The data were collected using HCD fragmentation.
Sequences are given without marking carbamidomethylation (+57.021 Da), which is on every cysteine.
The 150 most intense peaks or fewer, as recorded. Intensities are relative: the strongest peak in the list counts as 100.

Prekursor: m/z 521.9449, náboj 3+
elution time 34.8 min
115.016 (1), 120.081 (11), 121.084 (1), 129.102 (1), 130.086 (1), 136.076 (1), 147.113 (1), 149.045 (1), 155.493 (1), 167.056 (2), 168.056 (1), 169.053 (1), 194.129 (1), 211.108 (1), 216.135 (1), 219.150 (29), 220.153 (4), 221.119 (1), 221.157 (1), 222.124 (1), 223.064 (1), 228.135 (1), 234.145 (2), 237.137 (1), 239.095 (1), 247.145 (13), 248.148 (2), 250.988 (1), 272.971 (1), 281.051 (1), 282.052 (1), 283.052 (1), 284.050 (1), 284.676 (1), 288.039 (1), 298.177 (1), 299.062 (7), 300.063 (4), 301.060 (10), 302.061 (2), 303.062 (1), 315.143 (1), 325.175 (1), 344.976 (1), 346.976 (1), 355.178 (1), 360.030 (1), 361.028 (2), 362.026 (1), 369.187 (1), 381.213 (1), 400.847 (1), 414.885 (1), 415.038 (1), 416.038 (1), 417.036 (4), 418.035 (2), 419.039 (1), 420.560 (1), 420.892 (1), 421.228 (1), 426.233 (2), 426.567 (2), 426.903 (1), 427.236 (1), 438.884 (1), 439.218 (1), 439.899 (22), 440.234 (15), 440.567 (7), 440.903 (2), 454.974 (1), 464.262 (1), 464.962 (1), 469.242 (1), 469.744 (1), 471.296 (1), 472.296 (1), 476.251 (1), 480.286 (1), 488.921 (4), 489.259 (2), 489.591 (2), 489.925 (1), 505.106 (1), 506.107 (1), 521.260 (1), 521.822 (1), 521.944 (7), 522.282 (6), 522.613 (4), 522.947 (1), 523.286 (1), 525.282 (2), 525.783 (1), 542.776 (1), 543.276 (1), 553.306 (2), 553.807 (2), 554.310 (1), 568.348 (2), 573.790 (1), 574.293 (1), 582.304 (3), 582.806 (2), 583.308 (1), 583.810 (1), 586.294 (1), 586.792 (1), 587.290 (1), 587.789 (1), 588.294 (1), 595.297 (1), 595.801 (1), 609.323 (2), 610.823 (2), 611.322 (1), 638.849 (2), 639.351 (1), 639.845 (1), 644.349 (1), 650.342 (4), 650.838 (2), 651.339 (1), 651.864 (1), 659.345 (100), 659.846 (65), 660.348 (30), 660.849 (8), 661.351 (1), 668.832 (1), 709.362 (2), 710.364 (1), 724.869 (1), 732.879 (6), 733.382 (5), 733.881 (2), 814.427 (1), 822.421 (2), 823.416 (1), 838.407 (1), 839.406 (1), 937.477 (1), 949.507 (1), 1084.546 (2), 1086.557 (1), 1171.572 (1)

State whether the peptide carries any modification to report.
Nope.

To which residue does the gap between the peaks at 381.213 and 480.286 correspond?
The spacing comes out at 99.073. That corresponds to valine (V), residue mass 99.068.

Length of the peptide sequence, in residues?
13 residues long.

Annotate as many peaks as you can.
y1+ = 147.11, y2+ = 234.15, y3+ = 381.21, y4+ = 480.29, y5+ = 609.32, y8+ = 949.51, y9++ = 553.31, y10++ = 610.82, y11++ = 659.35, y11+++ = 439.90, y12++ = 732.88, y12+++ = 488.92, b2+ = 247.15, b9+ = 1084.55, b9++ = 542.78, b12++ = 709.36, y1-H2O+ = 129.10, y1-NH3+ = 130.09, y2-H2O+ = 216.14, y11-H2O++ = 650.34, a2+ = 219.15, precursor+++ = 521.94, PDR internal = 369.19, imm F = 120.08, imm F iso1 = 121.08, a2+ iso1 = 220.15, a2+ iso2 = 221.16, b2+ iso1 = 248.15, y11+++ iso1 = 440.23, y11+++ iso2 = 440.57, y11+++ iso3 = 440.90, y12+++ iso1 = 489.26, y12+++ iso2 = 489.59, y12+++ iso3 = 489.93, precursor+++ iso1 = 522.28, precursor+++ iso2 = 522.61, precursor+++ iso3 = 522.95, b9++ iso1 = 543.28, y9++ iso1 = 553.81, y9++ iso2 = 554.31, y10++ iso1 = 611.32, y11-H2O++ iso1 = 650.84, y11-H2O++ iso2 = 651.34, y11++ iso1 = 659.85, y11++ iso2 = 660.35, y11++ iso3 = 660.85, y12++ iso1 = 733.38, y12++ iso2 = 733.88

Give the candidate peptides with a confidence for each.
VFPDRPKDEVFSK
Confidence in the match: confident